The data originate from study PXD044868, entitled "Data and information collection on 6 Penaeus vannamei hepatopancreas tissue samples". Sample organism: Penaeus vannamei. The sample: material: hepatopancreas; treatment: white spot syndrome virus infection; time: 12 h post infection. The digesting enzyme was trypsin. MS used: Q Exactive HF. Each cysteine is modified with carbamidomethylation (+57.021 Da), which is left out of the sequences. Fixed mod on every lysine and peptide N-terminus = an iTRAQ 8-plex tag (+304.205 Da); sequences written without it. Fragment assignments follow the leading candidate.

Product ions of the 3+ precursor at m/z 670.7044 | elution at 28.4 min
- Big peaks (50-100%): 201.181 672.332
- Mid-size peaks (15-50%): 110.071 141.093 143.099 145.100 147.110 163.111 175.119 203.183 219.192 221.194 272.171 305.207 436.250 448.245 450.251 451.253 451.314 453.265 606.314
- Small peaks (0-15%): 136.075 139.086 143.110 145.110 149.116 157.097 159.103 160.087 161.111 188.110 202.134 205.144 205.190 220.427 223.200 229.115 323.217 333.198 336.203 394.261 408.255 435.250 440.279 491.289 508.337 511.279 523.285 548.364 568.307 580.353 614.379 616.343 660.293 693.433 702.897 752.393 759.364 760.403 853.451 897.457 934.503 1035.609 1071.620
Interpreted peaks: [(136.075, "Y immonium"), (451.314, "y1"), (491.289, "b1"), (508.337, "y2"), (606.314, "b2"), (702.897, "y7^2"), (760.403, "y8^2"), (897.457, "y5-18")]
Top hit: WDGKYEDGK - 90%
Modified residues: only the fixed ones; Molecular formula: C70[13C]21H140N21[15N]3O26; Error: -3.6 ppm; Residues the ladder does not order: G3-D7